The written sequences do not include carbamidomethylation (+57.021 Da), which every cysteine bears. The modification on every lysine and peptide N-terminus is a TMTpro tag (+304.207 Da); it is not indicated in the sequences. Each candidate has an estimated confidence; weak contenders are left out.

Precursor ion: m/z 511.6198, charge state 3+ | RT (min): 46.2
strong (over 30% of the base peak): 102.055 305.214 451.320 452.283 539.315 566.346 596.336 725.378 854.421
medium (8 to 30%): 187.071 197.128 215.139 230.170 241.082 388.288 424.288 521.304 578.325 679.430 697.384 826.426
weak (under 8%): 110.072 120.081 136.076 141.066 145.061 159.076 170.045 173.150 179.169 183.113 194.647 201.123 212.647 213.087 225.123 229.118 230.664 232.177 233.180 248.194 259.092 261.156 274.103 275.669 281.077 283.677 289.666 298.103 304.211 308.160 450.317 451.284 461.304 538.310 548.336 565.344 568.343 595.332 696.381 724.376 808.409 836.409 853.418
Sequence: FSGEELDK - 99%
Molecular formula: C56[13C]14H111N11[15N]4O22 | Calculated mass: 1531.8379 Da | Explained intensity: 82% | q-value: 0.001 | Protein match: Alpha-2-macroglobulin receptor-associated protein (LRPAP1, P30533) | Species: Homo sapiens | Stretches of unproven order: none
Assignments: [(102.06, "immonium E"), (120.08, "immonium F"), (145.06, "SG internal"), (159.08, "GE-CO internal"), (187.07, "GE internal"), (201.12, "LD-CO internal"), (229.12, "LD internal"), (241.08, "EE-H2O internal"), (259.09, "EE internal"), (274.10, "SGE internal"), (283.68, "y(2)++"), (305.21, "intact tag"), (424.29, "a(1)+"), (451.32, "y(1)+"), (452.28, "b(1)+"), (521.30, "b(2)-H2O+"), (539.32, "b(2)+"), (548.34, "y(2)-H2O+"), (566.35, "y(2)+"), (568.34, "a(3)+"), (578.33, "b(3)-H2O+"), (596.34, "b(3)+"), (679.43, "y(3)+"), (697.38, "a(4)+"), (725.38, "b(4)+"), (826.43, "a(5)+"), (836.41, "b(5)-H2O+"), (854.42, "b(5)+")]

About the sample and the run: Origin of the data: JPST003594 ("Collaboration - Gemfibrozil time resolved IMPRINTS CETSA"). Material from Homo sapiens was analysed. Conditions of this sample: strain: PC3; fraction: 8. enzyme=trypsin. Mass spectrometer Q Exactive, fragmentation HCD.